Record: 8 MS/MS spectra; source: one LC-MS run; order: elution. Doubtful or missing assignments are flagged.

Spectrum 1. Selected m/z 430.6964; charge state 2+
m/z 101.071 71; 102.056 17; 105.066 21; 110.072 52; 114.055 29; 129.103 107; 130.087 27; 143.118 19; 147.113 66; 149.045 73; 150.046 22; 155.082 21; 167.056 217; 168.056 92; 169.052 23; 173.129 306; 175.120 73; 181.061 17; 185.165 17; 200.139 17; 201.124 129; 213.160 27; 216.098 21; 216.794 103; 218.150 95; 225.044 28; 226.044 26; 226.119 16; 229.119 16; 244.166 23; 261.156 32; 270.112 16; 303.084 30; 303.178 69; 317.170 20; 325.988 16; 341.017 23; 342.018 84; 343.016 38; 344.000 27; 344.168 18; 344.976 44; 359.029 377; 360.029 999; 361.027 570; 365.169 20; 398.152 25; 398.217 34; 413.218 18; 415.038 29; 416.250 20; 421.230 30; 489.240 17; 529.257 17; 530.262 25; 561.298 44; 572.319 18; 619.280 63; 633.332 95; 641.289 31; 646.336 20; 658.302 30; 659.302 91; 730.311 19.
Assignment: (ac)-AQGSGDQR
Match confidence: probable
Modifications: acetylation on the N-terminus
Calculated mass: 859.3784 Da
Explained intensity: 7%
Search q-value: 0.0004
From protein: Regulator of G-protein signaling 6 (RGS6, P49758)
Residues: 2-9
Peak assignments:
175.12: y_1+
101.07: imm(Q)
303.18: y_2+
619.28: y_6+
114.06: b_1+
365.17: y_7-H2O++
730.31: y_7-NH3+

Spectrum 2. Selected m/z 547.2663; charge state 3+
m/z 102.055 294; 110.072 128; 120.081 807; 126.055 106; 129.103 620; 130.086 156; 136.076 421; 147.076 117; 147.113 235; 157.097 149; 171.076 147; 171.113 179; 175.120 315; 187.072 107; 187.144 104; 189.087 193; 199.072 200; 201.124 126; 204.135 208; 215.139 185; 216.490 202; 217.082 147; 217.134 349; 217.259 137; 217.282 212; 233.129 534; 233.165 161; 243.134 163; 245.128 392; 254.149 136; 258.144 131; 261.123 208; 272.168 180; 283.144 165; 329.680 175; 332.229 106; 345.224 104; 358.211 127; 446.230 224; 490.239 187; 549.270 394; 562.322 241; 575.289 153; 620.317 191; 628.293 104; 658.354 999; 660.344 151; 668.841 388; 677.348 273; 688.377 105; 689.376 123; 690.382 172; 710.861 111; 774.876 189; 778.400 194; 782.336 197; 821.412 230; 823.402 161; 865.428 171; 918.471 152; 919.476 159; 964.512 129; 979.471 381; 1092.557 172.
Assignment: ESSPFINSTDTEKGK
Match confidence: secure
Modifications: none
Calculated mass: 1638.7737 Da
Explained intensity: 38%
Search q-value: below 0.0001
From protein: Solute carrier family 12 member 5 (SLC12A5, Q9H2X9)
Residues: 47-61
Peak assignments:
120.08: imm(F)
129.10: y_1-H2O+
668.84: y_12++
979.47: y_9+
102.06: a_1+
677.35: y_6+
562.32: y_5+
147.11: y_1+
446.23: y_12+++
204.14: y_2+
199.07: b_2-H2O+
778.40: y_7+
189.09: a_2+
620.32: y_11++
490.24: y_9++
1092.56: y_10+
865.43: y_8+
130.09: y_1-NH3+
217.08: b_2+
358.21: int. PFI
332.23: y_3+

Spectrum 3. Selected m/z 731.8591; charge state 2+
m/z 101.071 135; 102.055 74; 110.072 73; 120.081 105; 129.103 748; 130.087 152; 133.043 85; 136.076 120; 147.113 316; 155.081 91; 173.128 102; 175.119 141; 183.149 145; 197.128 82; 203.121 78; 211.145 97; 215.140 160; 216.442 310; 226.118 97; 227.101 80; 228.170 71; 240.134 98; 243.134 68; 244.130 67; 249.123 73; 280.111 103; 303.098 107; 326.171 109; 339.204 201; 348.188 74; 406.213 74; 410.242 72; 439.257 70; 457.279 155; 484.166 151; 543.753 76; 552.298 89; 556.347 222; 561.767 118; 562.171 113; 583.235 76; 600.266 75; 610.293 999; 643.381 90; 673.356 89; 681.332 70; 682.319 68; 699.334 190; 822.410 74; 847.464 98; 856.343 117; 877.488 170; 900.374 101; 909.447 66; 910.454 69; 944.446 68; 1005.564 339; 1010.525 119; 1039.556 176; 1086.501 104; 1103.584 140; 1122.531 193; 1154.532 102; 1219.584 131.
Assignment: DKEEEVDLVMQK
Match confidence: uncertain
Next best: ELPPDQAQYC(cam)IK at M+1 (outside chance)
More than one peptide fits the precursor and some of the fragments.
Peak assignments (top candidate):
610.29: y_10++
129.10: y_1-H2O+
147.11: y_1+
130.09: y_1-NH3+
101.07: imm(Q)
1219.58: y_10+
226.12: b_2-H2O+
227.10: b_2-NH3+
406.21: y_3+
102.06: imm(E)
244.13: b_2+

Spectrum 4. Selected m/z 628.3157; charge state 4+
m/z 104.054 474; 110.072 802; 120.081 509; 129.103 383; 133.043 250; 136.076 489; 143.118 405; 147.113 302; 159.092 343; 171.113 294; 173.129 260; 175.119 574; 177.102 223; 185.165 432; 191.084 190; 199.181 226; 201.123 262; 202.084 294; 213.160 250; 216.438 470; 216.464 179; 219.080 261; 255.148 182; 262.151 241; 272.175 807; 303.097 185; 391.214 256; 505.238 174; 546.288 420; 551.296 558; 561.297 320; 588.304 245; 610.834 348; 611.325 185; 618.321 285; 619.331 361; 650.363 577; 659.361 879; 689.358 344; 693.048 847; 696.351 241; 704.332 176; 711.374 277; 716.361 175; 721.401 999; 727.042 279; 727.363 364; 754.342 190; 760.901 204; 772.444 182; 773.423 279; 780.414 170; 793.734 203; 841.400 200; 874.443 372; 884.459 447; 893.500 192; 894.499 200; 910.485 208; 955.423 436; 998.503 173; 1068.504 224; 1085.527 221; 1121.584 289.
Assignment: MSIASSHGGHPLDVPDHIIAYHR
Match confidence: probable
Modifications: none
Calculated mass: 2509.2285 Da
Explained intensity: 28%
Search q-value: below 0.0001
From protein: Sickle tail protein homolog (KIAA1217, Q5T5P2)
Residues: 404-426
Peak assignments:
659.36: y_5+
110.07: imm(H)
175.12: y_1+
136.08: imm(Y)
104.05: imm(M)
546.29: y_4+
610.83: y_10++
561.30: y_9++
1121.58: y_9+
727.04: y_20+++
773.42: y_13++
219.08: b_2+
793.73: y_22+++
191.08: a_2+
772.44: y_6+
716.36: y_12-NH3++
Probably co-isolated: KLMHQAALLGQALQDSR/3 at m/z 627.35, with y_2+ 262.15, y_4+ 505.24, y_5+ 618.32, y_6+ 689.36, y_8+ 874.44, b_8+ 893.50

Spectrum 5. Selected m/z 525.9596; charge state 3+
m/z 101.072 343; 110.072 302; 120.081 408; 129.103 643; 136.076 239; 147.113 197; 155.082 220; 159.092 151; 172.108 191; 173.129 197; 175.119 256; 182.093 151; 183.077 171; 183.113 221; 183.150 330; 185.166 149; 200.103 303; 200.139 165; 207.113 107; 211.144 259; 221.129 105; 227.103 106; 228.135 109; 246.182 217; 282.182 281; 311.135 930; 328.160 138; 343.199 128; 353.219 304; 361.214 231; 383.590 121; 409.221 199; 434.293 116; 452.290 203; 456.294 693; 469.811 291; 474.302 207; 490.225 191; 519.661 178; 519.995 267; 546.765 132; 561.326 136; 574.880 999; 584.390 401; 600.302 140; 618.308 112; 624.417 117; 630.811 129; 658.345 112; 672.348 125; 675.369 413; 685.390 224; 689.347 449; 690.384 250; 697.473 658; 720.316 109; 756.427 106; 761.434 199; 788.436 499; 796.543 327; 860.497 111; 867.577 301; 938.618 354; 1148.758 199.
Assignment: KDSSLSAVLNSIDVK
Match confidence: secure
Modifications: none
Calculated mass: 1574.8516 Da
Explained intensity: 20%
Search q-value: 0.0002
From protein: Ryanodine receptor 2 (RYR2, Q92736)
Residues: 4690-4704
Peak assignments:
129.10: y_1-H2O+
788.44: precursor++
689.35: b_7+
675.37: y_6+
361.21: y_3+
246.18: y_2+
147.11: y_1+
600.30: b_6-H2O+
561.33: y_5+
343.20: y_3-H2O+
618.31: b_6+
658.35: y_6-NH3+
227.10: b_2-NH3+

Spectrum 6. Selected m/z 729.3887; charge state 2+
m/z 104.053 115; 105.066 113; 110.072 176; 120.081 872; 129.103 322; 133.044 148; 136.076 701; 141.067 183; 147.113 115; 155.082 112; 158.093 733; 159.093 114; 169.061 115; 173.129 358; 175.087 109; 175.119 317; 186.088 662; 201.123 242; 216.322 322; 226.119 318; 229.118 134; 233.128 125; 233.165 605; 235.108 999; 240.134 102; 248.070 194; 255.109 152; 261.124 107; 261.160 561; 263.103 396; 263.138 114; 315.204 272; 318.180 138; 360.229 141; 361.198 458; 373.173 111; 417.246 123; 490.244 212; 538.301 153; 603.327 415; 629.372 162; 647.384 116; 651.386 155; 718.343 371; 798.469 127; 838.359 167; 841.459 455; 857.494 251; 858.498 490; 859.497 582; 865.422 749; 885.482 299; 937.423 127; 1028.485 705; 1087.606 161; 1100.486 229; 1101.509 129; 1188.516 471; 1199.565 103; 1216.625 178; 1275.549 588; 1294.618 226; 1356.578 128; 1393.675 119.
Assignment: GSVEDIPVMLVGNK
Match confidence: probable
Modifications: none
Calculated mass: 1456.7596 Da
Explained intensity: 11%
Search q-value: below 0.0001
From protein: GTP-binding protein Di-Ras1 (DIRAS1, O95057)
Residues: 109-122
Peak assignments:
261.16: y_2+
129.10: y_1-H2O+
226.12: b_3-H2O+
857.49: y_8+
318.18: y_3+
417.25: y_4+
104.05: imm(M)
147.11: y_1+
373.17: b_4+

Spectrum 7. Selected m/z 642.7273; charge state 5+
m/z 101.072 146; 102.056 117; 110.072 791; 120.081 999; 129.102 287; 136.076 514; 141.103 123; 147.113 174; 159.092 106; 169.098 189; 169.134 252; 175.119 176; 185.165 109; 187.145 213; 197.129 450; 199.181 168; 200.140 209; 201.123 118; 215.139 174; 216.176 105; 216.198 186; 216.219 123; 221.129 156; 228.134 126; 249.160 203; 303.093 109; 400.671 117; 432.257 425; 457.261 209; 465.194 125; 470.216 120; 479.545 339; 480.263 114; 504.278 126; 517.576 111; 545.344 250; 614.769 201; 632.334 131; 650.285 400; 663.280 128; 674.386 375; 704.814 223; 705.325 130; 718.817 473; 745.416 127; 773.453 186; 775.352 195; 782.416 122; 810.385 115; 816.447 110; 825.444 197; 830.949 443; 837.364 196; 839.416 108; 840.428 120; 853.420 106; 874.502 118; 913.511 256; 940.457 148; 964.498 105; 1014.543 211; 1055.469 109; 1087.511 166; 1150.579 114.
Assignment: DRFEDHEIEGAHLPALTKDDFVELGVTR
Match confidence: secure
Modifications: none
Calculated mass: 3208.5789 Da
Explained intensity: 53%
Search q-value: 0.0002
From protein: SH3 and multiple ankyrin repeat domains protein 3 (SHANK3, Q9BYB0)
Residues: 1762-1789
Peak assignments:
120.08: imm(F)
110.07: imm(H)
718.82: b_12++
197.13: int. LT-H2O
830.95: y_15++
432.26: y_4+
650.29: b_11++
674.39: y_6+
479.55: b_12+++
545.34: y_5+
187.15: int. LT-CO
614.77: b_10++
775.35: b_13++
169.10: int. PA
773.45: y_7+
175.12: y_1+
215.14: int. LT
663.28: b_5+
465.19: b_7++
141.10: int. PA-CO
782.42: y_14++
201.12: int. VT
400.67: b_6++
102.06: imm(E)
1150.58: y_10+

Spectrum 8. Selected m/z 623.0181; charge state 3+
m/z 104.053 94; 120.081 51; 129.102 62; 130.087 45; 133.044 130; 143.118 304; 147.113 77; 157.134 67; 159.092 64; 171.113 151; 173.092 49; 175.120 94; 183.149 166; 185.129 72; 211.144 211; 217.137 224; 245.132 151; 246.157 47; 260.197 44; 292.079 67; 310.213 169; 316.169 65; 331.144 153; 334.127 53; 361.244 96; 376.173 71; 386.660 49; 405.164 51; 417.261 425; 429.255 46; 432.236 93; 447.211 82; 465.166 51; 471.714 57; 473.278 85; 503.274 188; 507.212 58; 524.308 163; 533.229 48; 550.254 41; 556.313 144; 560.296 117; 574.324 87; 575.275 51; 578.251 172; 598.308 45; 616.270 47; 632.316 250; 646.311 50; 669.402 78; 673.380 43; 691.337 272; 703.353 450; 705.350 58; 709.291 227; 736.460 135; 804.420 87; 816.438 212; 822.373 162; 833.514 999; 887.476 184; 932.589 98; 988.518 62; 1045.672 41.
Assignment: MLMMMALLVPLVYTIK
Match confidence: secure
Modifications: none
Calculated mass: 1866.0255 Da
Explained intensity: 46%
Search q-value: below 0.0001
From protein: Cytochrome c1, heme protein, mitochondrial (CYC1, P08574)
Residues: 292-307
Peak assignments:
833.51: y_7+
417.26: y_7++
709.29: b_6+
217.14: a_2+
310.21: int. LVP
524.31: y_4+
822.37: b_7+
245.13: b_2+
736.46: y_6+
932.59: y_8+
361.24: y_3+
104.05: imm(M)
574.32: int. PLVYT
473.28: int. PLVY
447.21: int. MMAL
147.11: y_1+
376.17: b_3+
316.17: int. MAL
129.10: y_1-H2O+
507.21: b_4+
334.13: int. MMA
465.17: int. MMMA
429.26: int. MALL
130.09: y_1-NH3+
260.20: y_2+
1045.67: y_9+
Probably co-isolated: AVC(cam)MLSNTTAIAEAWAR/3 at m/z 622.31, with b_2+ 171.11, y_1+ 175.12, y_2+ 246.16, b_3+ 331.14, y_3+ 432.24, y_4+ 503.27, y_5+ 632.32, y_6+ 703.35, y_7+ 816.44, y_8+ 887.48, y_9+ 988.52

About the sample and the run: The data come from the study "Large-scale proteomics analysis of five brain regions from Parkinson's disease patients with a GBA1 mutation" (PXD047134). The origin of the sample is Homo sapiens. The sample: material: brain tissue; clinical group: idiopathic Parkinson's disease. Proteolysis was carried out with trypsin. Instrument: Q Exactive HF (fragmentation by HCD).